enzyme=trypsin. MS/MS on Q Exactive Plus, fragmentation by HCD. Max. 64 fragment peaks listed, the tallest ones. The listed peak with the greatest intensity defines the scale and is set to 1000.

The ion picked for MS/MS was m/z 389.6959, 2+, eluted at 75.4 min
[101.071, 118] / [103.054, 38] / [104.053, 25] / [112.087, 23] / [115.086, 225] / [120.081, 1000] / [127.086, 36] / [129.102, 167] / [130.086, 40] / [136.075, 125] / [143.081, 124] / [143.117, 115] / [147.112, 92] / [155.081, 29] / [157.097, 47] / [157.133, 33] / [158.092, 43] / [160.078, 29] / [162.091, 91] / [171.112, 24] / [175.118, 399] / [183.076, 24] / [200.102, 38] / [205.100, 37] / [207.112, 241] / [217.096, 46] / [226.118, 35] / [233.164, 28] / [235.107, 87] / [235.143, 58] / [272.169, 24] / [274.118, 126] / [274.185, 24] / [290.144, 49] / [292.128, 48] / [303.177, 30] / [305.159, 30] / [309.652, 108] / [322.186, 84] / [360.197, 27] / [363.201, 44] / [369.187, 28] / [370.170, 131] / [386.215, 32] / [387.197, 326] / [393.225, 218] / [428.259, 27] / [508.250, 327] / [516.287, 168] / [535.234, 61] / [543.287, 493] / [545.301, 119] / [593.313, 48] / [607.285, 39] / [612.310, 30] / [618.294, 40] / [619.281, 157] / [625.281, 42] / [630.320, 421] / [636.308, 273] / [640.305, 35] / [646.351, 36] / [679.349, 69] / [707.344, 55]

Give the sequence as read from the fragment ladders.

The precursor is at m/z 389.6959, its charge is 2+, and its neutral mass is 777.377 Da.

Starting from water plus a proton (19.018), the y series reads from the C-terminus:
y1 175.118: +156.100 = R
y2 322.186: +147.068 = F
y3 393.225: +71.039 = A
y4 508.250: +115.025 = D
y5 636.308: +128.058 = Q
y6 707.344: +71.036 = A
What remains between the final y ion and the whole peptide (MH+)? 71.04 = A

Spectrum assigned to AAQDAFR (calc. 777.377 Da).

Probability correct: 99%
Peaks accounted for:
m/z 120.081: imm(F)
m/z 175.118: y1
m/z 508.250: y4
m/z 636.308: y5
m/z 115.086: a2
m/z 393.225: y3
m/z 619.281: y5-NH3
m/z 143.081: b2
m/z 101.071: imm(Q)
m/z 309.652: y5-H2O++
m/z 322.186: y2
m/z 707.344: y6
m/z 158.092: y1-NH3
m/z 618.294: y5-H2O
m/z 200.102: AQ internal
m/z 305.159: y2-NH3
m/z 112.087: imm(R-NH3)